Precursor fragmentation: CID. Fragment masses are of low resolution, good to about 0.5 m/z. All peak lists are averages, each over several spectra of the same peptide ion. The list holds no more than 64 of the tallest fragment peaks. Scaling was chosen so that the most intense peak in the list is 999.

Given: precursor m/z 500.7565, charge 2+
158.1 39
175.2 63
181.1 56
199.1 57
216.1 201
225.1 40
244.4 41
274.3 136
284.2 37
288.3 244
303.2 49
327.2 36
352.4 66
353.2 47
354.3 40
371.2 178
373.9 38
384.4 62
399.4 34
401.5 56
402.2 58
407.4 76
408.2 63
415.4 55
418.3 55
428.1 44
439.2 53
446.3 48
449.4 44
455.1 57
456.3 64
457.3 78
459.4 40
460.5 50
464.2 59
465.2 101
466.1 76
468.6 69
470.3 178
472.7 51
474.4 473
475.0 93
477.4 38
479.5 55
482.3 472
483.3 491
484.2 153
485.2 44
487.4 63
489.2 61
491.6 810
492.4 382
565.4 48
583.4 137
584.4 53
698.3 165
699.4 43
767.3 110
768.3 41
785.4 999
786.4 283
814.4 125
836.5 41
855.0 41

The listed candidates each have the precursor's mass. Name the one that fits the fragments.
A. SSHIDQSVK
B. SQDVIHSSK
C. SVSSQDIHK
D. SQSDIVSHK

The answer is D. Totals of matched b and y ions: 4 for A, 6 for B, 7 for C and 11 for D.

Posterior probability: 99%
Peak assignments: y2 284.2, y3 371.2, y4 470.3, y5 583.4, y6 698.3, y7 785.4, b2 216.1, b3 303.2, b4 418.3, y5-18 565.4, b2-17 199.1, precursor-18(2+) 491.6, y5 iso1 584.4, y7 iso1 786.4